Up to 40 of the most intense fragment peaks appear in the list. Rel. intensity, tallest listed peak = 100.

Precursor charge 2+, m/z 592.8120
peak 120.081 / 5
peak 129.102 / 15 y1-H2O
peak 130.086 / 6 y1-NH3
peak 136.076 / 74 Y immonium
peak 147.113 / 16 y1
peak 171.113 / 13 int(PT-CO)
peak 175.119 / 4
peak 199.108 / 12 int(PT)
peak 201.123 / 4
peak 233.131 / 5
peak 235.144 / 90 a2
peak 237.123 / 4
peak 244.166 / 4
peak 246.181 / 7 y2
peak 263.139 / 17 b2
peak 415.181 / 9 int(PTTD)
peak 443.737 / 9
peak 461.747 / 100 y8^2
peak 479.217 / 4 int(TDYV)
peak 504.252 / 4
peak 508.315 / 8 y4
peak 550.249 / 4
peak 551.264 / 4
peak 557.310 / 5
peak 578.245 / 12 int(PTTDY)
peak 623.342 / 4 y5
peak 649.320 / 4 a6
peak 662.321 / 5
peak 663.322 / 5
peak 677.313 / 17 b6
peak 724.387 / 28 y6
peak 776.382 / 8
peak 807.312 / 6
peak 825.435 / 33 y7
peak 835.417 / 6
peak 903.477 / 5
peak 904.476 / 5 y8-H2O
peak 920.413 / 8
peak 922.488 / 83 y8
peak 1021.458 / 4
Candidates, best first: {"YVPTTDYVVK": "near certain"}
Calculated mass: 1183.6125 Da; Bonds covered: 7 of 9; Neutral mass: 1183.609 Da; Residues whose order the peaks leave open: Y1-V2, Y7-V8

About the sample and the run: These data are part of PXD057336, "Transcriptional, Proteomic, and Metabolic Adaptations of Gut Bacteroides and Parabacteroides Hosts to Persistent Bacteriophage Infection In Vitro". Digestion of the proteins employed trypsin. MS instrument: Orbitrap Exploris 480 | fragmentation: HCD.